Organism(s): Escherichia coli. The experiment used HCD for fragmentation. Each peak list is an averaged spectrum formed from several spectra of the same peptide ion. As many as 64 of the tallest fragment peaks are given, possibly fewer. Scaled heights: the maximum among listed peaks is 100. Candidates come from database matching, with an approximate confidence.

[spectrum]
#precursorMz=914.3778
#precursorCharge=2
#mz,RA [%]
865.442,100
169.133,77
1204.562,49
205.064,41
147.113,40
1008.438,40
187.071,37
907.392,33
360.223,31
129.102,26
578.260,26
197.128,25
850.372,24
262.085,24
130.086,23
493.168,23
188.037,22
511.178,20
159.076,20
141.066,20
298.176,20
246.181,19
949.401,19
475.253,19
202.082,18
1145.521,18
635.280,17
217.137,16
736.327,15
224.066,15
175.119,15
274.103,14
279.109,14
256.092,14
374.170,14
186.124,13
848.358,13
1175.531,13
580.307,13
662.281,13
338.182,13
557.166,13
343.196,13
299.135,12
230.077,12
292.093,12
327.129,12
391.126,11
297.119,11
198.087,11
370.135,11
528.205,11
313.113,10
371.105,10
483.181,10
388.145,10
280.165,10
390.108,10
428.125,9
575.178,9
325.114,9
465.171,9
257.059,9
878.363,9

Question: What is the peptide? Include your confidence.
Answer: {"GM(ox)GE(diox)SNPVTGNTC(cam)DNVK": "very high"}

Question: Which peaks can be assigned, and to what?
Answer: y1 at 147.113, y2 at 246.181, y3 at 360.223, y4 at 475.253, y5 at 635.280, y6 at 736.327, y7 at 850.372, y8 at 907.392, y9 at 1008.438, y11 at 1204.562, b2 at 205.064, b3 at 262.085, y1-H2O at 129.102, y1-NH3 at 130.086, y3-NH3 at 343.196, b2-CH4SO at 141.066, b3-CH4SO at 198.087, int(PVT-H2O) at 280.165, int(PVT) at 298.176, int(SNP) at 299.135, int(TGNT) at 374.170, int(C(cam)DN) at 390.108

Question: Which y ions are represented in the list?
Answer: y1, y2, y3, y4, y5, y6, y7, y8, y9 and y11.